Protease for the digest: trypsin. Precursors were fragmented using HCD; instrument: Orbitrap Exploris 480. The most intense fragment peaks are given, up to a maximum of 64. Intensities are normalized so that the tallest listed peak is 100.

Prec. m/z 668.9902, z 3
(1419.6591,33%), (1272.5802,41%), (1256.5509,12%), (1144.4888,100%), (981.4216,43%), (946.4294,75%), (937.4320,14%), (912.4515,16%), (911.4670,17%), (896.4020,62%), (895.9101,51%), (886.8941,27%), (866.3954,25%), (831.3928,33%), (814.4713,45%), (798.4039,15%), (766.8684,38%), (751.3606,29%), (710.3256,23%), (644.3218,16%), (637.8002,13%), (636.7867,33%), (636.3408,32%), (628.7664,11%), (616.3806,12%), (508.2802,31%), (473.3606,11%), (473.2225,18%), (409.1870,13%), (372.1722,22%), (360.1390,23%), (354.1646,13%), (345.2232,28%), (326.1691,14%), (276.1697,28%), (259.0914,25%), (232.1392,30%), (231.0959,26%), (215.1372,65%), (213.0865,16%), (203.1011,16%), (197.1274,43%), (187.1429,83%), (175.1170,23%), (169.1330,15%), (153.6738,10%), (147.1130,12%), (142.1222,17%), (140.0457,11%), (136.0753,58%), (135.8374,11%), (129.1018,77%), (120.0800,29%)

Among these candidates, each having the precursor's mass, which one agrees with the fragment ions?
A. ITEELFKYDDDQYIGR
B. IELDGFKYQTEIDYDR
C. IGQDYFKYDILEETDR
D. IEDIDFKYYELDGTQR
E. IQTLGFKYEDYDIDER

A (ITEELFKYDDDQYIGR). In terms of matched b and y ions, the counts are 19 for A, 2 for B, 2 for C, 2 for D and 2 for E.

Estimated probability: 0.99
Peak identities: {"120.08": "immonium F", "136.08": "immonium Y", "175.12": "y1", "187.14": "a2", "197.13": "b2-H2O", "203.10": "internal TE-CO", "213.09": "internal TE-H2O", "215.14": "b2", "231.10": "internal TE", "232.14": "y2", "259.09": "internal EE", "276.17": "internal FK", "326.17": "b3-H2O", "345.22": "y3", "354.16": "internal EEL-H2O", "360.14": "internal TEE", "372.17": "internal EEL", "473.22": "b4", "508.28": "y4", "636.34": "y5", "636.79": "y10++", "710.33": "y11++", "751.36": "y6", "766.87": "y12++", "831.39": "y13++", "866.40": "y7", "886.89": "y14-H2O++", "895.91": "y14++", "937.43": "y15-H2O++", "946.43": "y15++", "981.42": "y8", "1144.49": "y9", "1272.58": "y10", "1419.66": "y11"}